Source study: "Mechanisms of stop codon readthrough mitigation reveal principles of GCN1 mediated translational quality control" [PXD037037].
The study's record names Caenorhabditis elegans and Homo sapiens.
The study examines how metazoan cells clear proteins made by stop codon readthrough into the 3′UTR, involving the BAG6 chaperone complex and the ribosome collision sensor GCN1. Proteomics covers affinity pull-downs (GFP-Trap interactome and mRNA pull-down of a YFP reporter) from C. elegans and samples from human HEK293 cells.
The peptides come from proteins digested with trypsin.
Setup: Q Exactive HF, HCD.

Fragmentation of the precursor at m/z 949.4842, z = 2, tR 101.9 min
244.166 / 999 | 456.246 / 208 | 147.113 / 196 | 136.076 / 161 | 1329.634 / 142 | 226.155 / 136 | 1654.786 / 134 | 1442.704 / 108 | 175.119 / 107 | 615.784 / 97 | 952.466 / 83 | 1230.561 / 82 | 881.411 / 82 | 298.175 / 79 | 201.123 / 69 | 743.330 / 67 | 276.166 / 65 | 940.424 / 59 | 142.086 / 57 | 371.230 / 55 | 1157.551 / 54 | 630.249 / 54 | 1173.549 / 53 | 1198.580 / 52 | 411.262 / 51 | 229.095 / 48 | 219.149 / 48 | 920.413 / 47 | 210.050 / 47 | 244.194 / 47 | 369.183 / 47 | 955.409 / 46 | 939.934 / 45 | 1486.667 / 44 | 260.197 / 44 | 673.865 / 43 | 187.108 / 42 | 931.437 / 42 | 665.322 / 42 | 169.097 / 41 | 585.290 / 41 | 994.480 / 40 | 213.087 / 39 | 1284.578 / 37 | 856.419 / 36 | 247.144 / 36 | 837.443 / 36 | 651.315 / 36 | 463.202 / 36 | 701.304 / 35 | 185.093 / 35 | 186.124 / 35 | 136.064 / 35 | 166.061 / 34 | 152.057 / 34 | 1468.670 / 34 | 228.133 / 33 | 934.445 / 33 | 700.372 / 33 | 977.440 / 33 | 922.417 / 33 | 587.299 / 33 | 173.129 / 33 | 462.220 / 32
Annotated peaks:
| m/z | ion |
|---|---|
| 147.113 | y1 |
| 244.166 | y2 |
| 456.246 | y4 |
| 1198.580 | y10 |
| 856.419 | y15++ |
| 371.230 | b3 |
| 587.299 | b5 |
| 837.443 | b7 |
| 952.466 | b8 |
| 1230.561 | b10 |
| 615.784 | b10++ |
| 1329.634 | b11 |
| 665.322 | b11++ |
| 1442.704 | b12 |
| 1654.786 | b14 |
| 226.155 | y2-H2O |
| 934.445 | b8-H2O |
| 173.129 | internal-LS-CO |
| 185.093 | internal-PD-CO |
| 201.123 | internal-LS |
| 213.087 | internal-PD |
| 136.076 | imm Y |
Candidate sequences:
1. K[Carboxymethyl]ALSELHDYDVIPDPK (likely)